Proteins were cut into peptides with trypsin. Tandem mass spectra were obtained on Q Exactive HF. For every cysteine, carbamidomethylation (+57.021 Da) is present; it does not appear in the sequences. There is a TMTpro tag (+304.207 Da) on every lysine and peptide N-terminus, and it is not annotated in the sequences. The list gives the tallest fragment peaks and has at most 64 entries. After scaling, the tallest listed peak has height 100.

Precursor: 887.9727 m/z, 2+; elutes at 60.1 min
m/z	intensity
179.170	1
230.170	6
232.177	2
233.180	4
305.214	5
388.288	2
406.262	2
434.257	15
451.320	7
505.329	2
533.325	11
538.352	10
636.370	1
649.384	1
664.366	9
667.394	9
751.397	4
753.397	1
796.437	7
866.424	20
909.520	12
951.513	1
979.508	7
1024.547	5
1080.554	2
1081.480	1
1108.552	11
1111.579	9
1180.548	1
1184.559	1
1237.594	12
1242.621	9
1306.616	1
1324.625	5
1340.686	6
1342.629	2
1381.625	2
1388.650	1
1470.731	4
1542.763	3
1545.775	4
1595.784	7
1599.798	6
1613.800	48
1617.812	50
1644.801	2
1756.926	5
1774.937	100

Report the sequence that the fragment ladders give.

With m/z 887.9727 and charge 2+, the precursor has a neutral mass of 1773.931 Da.

From a start of water plus a proton (19.018), the y ions read from the C-terminal end:
y1 451.320: +432.302 = K(+304.21)
y2 538.352: +87.032 = S
y3 667.394: +129.042 = E
y4 796.437: +129.043 = E
y5 909.520: +113.083 = L/I
y6 1024.547: +115.027 = D
y7 1111.579: +87.032 = S
y8 1242.621: +131.042 = M
Mass difference, last y ion to MH+: 532.32 = a gap consistent with D + L/I, or E + V, or M + P, after taking off the terminal +304.21

Take a proton (1.007) as the start and read the b series from the N-terminus:
b1 434.257: +433.250 = E with the terminal +304.21
b2 533.325: +99.068 = V
b3 664.366: +131.041 = M
b4 751.397: +87.031 = S
b5 866.424: +115.027 = D
b6 979.508: +113.084 = L/I
b7 1108.552: +129.044 = E
b8 1237.594: +129.042 = E
b9 1324.625: +87.031 = S
Final b -> MH+ less water: 432.30 = K(+304.21)

Matched peptide: EVMSDLEESK. Calculated mass: 1773.932 Da. These steps cannot tell L from I.

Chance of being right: 0.99
Peak identities:
y1 451.32
y2 538.35
y3 667.39
y4 796.44
y5 909.52
y6 1024.55
y7 1111.58
y8 1242.62
b1 434.26
b2 533.33
b3 664.37
b4 751.40
b5 866.42
b6 979.51
b7 1108.55
b8 1237.59
b9 1324.63
y3-H2O 649.38
b9-H2O 1306.62
a1 406.26
a2 505.33
a3 636.37
a6 951.51
a7 1080.55
precursor 1774.94
whole tag 305.21